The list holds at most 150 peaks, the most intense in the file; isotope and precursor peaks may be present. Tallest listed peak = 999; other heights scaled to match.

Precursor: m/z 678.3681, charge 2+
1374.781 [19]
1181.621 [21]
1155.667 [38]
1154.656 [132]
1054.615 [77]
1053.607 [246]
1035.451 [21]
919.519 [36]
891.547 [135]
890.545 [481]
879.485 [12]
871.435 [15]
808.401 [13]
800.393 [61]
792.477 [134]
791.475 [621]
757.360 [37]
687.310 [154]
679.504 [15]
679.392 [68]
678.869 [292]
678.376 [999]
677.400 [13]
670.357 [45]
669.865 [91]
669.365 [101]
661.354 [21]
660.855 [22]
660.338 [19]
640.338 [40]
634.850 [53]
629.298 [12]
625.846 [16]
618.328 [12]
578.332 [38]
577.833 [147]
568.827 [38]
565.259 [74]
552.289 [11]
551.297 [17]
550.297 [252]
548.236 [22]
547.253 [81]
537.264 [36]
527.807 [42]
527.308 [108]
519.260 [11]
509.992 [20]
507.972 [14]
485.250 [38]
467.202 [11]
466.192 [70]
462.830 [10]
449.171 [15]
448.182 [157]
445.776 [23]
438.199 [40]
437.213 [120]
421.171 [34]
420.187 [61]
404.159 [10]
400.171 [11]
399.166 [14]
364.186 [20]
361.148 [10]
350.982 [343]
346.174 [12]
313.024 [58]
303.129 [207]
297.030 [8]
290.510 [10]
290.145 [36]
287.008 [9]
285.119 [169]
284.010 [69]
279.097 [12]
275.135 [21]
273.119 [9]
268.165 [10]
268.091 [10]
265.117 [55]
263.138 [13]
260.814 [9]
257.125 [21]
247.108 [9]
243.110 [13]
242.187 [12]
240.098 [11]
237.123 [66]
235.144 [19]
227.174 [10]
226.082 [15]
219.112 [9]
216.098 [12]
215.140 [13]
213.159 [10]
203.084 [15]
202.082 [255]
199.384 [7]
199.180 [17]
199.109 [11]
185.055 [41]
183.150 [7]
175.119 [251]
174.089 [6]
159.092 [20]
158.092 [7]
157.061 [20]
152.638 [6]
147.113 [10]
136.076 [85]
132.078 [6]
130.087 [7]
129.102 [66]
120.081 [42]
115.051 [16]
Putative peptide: SNTYVIKLFDR
Certainty: confident, 99%
Runners-up: none close
Elemental formula: C62H98N16O18; Precursor error: -2.1 ppm; Bonds covered: 9 of 10; Protein: Protein lin-37 homolog (LIN37, Q96GY3); Residues: 92-102; Species: Homo sapiens
Assignments: imm(F) = 120.081; imm(Y) = 136.076; y1-NH3 = 158.092; a2 = 174.089; y1 = 175.119; b2-NH3 = 185.055; b2 = 202.082; b2 M+1 = 203.084; int VI = 213.159; int NT = 216.098; int YV-CO = 235.144; int TY-CO = 237.123; int IK = 242.187; int TY-H2O = 247.108; int YV = 263.138; int TY = 265.117; y2-NH3 = 273.119; a3 = 275.135; b3-H2O = 285.119; y2 = 290.145; b3 = 303.129; int TYV-H2O = 346.174; int TYV = 364.186; y3-NH3 = 420.187; y3 = 437.213; a4 = 438.199; y7 2+ = 445.776; b4-H2O = 448.182; b4-NH3 = 449.171; b4 = 466.192; y8 2+ = 527.308; y8 2+ M+1 = 527.807; a5 = 537.264; b5-H2O = 547.253; b5-NH3 = 548.236; y4 = 550.297; y4 M+1 = 551.297; b5 = 565.259; y9-H2O 2+ = 568.827; y9 2+ = 577.833; y9 2+ M+1 = 578.332; y10-H2O 2+ = 625.846; y10 2+ = 634.850; b6-H2O = 660.338; parent-H2O 2+ = 669.365; parent-H2O 2+ M+1 = 669.865; y6 = 791.475; y6 M+1 = 792.477; y7 = 890.545; y7 M+1 = 891.547; b8 = 919.519; y8 = 1053.607; y8 M+1 = 1054.615; y9 = 1154.656; y9 M+1 = 1155.667; b10 = 1181.621

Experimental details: The sample is from Homo sapiens. The digest was prepared with trypsin. These are HCD spectra.